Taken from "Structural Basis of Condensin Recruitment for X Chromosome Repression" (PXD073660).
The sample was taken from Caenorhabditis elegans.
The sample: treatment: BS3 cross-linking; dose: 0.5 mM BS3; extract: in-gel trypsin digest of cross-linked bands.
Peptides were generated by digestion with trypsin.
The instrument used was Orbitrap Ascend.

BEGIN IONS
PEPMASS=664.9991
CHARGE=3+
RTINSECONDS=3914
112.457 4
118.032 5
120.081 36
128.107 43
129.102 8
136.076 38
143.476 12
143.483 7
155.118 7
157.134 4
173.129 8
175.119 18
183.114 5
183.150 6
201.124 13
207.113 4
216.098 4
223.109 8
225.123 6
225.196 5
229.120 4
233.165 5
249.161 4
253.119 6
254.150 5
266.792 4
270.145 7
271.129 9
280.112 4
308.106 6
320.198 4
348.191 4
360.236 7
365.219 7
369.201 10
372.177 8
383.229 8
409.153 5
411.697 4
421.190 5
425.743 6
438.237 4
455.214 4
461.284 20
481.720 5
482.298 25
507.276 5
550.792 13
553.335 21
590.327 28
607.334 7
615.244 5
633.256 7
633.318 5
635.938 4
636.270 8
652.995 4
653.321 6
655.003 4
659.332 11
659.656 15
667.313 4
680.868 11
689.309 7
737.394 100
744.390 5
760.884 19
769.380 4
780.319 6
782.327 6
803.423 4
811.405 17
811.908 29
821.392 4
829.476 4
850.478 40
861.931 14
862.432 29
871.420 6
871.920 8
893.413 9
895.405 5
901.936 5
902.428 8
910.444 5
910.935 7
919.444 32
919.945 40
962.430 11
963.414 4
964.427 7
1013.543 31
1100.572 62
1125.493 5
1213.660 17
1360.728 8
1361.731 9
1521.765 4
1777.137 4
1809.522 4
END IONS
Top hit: [+43.0058]-INTTC[+57.0215]FISYIFETGKR
Posterior probability: 0.85
Could also be: none of these, probability 0.15
PTMs: carbamylation on the N-terminus and carbamidomethylation on C5 | Molecular formula: C89H137N23O27S | Calculated mass: 1991.9775 Da | Precursor error: -1.0 ppm | Source protein: Condensin complex subunit capg-1 (capg-1, G5EFJ4) | Location: 197-212 | Measured neutral mass: 1991.975 Da | Stretches of unproven order: I1-N2, G14-K15
Fragment ions: 175.119 y(1) | 360.236 y(3) | 461.284 y(4) | 590.327 y(5) | 737.394 y(6) | 369.201 y(6)++ | 850.478 y(7) | 425.743 y(7)++ | 1013.543 y(8) | 507.276 y(8)++ | 1100.572 y(9) | 550.792 y(9)++ | 1213.660 y(10) | 607.334 y(10)++ | 1360.728 y(11) | 680.868 y(11)++ | 760.884 y(12)++ | 811.405 y(13)++ | 861.931 y(14)++ | 893.413 b(7) | 910.444 y(15)-NH3++ | 129.102 a(1) | 173.129 internal IS-CO | 183.114 internal IS-H2O | 201.124 internal IS | 216.098 internal NT | 280.112 internal C[+57.0215]F-CO | 308.106 internal C[+57.0215]F | 348.191 internal FIS | 409.153 internal TC[+57.0215]F | 421.190 internal C[+57.0215]FI | 120.081 immonium F | 136.076 immonium Y | 811.908 y(13)++ isotope | 1361.731 y(11) isotope